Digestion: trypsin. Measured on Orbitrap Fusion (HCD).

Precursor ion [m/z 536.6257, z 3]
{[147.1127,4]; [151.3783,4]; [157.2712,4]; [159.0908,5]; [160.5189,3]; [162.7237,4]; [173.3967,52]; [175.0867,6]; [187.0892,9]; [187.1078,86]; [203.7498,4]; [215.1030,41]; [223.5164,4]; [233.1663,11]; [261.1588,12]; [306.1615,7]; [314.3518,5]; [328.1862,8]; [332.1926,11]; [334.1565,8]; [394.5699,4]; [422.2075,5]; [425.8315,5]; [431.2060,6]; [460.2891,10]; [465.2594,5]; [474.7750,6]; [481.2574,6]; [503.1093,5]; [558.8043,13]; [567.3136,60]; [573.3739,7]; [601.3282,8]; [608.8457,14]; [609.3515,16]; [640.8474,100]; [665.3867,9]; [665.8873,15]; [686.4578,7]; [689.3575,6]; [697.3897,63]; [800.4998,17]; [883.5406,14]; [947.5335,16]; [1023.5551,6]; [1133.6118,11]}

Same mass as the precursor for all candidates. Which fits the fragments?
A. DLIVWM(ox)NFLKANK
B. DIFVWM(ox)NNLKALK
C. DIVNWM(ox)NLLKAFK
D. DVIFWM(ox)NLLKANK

Option: D; peptide: DVIFWM(ox)NLLKANK. Matched b and y ion counts: 5 for A, 6 for B, 3 for C and 14 for D.

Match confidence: 0.99
Peak identities: y1 = 147.1127, imm(W) = 159.0908, a2 = 187.1078, b2 = 215.1030, y2 = 261.1588, int FW-CO = 306.1615, b3 = 328.1862, y3 = 332.1926, int FW = 334.1565, y4 = 460.2891, y11³⁺ = 465.2594, y9-NH3²⁺ = 558.8043, y9²⁺ = 567.3136, y5 = 573.3739, y10-CH4SO²⁺ = 608.8457, y10-CH4SO²⁺ 13C = 609.3515, y10²⁺ = 640.8474, y11-CH4SO²⁺ = 665.3867, y6 = 686.4578, y11²⁺ = 697.3897, y7 = 800.4998, y8-CH4SO = 883.5406, y8 = 947.5335, y9 = 1133.6118